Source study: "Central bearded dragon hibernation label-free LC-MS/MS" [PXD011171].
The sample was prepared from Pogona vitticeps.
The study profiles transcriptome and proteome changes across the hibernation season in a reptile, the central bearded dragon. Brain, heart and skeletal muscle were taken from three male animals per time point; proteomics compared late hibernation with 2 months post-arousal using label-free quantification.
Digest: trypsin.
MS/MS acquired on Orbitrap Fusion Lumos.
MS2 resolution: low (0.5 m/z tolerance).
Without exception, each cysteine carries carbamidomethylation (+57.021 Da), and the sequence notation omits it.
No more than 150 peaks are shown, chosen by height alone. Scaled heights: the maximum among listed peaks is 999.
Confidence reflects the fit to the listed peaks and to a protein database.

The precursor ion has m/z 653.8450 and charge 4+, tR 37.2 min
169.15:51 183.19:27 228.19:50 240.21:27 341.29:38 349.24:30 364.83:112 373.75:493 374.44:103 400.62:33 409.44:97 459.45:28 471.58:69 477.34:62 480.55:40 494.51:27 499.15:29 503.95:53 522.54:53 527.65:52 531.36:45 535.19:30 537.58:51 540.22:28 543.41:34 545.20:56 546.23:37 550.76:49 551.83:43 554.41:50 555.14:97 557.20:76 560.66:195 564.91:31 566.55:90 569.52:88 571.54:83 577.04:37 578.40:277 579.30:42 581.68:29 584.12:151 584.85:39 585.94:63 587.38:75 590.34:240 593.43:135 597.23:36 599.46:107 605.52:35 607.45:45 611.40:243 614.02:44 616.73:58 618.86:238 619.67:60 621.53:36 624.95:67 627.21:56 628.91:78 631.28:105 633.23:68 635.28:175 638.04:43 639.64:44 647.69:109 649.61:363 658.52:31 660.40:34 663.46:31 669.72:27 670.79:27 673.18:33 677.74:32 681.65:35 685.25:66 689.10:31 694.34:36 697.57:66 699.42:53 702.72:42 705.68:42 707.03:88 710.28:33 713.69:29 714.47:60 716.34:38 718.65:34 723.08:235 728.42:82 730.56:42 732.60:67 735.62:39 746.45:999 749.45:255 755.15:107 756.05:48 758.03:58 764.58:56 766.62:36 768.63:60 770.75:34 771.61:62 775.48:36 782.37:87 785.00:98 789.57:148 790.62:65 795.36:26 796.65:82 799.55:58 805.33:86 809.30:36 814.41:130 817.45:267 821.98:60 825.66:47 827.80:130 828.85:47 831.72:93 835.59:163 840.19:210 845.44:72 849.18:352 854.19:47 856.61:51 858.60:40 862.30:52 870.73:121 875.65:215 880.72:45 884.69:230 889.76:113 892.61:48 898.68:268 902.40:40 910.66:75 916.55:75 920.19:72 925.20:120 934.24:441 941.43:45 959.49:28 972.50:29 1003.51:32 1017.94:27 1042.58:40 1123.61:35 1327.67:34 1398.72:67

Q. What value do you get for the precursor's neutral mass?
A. Take the m/z, subtract 1.00728, multiply what remains by 4, and you get 2611.351 Da.

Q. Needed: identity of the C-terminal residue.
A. Arginine (R)

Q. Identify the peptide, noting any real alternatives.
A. LNLKPRSTPKEEDTSVAPATQSSR (very strong)

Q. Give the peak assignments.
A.
  349.24 y3
  477.34 y4
  578.40 y5
  746.45 y7
  373.75 y7++
  817.45 y8
  409.44 y8++
  916.55 y9
  1003.51 y10
  228.19 b2
  341.29 b3
  910.66 b8
  755.15 b13++
  805.33 b14++
  849.18 b15++
  898.68 b16++
  599.46 b16+++
  934.24 b17++
  728.42 y7-H2O
  796.65 b14-H2O++
  840.19 b15-H2O++
  889.76 b16-H2O++
  925.20 b17-H2O++
  566.55 b5 or b15+++
  631.28 y18+++ or y6-H2O
  579.30 y5 isotope

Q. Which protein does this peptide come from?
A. Eukaryotic translation initiation factor 4B (EIF4B, A0A6J0SHE3), residues 332 to 355.

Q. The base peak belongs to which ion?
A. The peak at m/z 746.45 is assigned to y7, which represents the last 7 residues (PATQSSR), charge 1+.